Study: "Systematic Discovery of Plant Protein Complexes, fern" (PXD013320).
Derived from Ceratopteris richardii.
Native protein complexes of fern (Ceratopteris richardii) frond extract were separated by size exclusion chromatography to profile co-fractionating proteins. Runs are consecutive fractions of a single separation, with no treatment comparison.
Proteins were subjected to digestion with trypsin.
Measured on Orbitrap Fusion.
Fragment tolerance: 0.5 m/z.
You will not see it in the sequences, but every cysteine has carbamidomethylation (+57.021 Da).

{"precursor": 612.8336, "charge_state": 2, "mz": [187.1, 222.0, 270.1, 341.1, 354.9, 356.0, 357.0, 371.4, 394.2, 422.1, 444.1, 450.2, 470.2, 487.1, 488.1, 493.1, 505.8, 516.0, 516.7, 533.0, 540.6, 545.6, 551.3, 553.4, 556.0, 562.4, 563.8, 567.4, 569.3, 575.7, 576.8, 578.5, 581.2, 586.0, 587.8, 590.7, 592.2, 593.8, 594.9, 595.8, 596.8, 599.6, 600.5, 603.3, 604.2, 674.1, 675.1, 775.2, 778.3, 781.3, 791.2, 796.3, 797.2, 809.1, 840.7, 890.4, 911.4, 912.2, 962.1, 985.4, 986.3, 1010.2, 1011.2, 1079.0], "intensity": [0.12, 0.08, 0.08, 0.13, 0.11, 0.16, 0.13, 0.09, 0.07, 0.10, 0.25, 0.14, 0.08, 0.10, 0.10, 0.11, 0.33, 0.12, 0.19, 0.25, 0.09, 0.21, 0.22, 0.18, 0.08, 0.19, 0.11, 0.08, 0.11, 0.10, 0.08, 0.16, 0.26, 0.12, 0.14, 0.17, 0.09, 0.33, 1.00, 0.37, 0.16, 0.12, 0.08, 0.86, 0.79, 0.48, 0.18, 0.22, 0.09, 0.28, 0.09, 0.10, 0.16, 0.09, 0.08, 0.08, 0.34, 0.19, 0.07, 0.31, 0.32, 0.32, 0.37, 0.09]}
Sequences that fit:
1. TIVDSQHPLSK - confident, 99%
Modified residues: none
Chemical formula: C53H89N15O18
Calculated mass: 1223.6510 Da
Matched intensity: 17%
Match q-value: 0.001
Source protein: Enoyl reductase (ER) domain-containing protein (KP509_30G033700, A0A8T2R2X4)
Location: 298-308
Species: Ceratopteris richardii
Neutral mass: 1223.653 Da
Stretches of unproven order: S5-Q6, P8-K11
Peak assignments: a_2 = 187.1; y_4 = 444.1; y_9++ = 505.8; y_10++ = 562.4; y_5 = 581.2; y_7-H2O = 778.3; b_7 = 781.3; y_7 = 796.3; y_8 = 911.4; y_8 iso1 = 912.2